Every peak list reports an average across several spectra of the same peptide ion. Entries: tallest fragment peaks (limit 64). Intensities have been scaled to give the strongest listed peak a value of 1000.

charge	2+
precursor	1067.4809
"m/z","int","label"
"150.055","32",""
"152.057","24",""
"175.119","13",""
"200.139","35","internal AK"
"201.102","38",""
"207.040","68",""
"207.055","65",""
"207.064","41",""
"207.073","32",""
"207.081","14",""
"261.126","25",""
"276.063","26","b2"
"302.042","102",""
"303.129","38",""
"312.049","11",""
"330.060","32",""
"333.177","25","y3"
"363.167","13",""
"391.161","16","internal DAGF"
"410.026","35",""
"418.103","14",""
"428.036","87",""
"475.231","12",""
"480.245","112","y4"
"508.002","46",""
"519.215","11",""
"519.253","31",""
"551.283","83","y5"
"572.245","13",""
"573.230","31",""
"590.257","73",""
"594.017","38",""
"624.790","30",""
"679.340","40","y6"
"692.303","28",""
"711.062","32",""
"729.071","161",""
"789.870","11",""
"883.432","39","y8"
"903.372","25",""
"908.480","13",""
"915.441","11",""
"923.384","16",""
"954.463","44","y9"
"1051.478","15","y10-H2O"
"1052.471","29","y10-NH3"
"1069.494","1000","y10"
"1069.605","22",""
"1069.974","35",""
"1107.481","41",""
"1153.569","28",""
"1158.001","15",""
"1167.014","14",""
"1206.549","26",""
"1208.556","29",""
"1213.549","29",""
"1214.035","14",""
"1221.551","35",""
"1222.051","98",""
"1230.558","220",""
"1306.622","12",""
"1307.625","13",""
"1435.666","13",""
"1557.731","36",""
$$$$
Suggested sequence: N[Deamidated]C[Carbamidomethyl]QTDFVAKDAGFQAFADK
Assignment confidence: fairly high, 90%
Runners-up: none in contention
Molecular formula: C93H136N24O32S
Theoretical neutral mass: 2132.9473 Da
Share of listed intensity explained: 43%
Bond coverage: 8 of 18
Taxon: Escherichia coli
Order not fixed by the main ion series: N1-C2, Q3-K9, G12-F13, A17-K19

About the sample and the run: Taxonomy: Escherichia coli. Acquired with HCD fragmentation.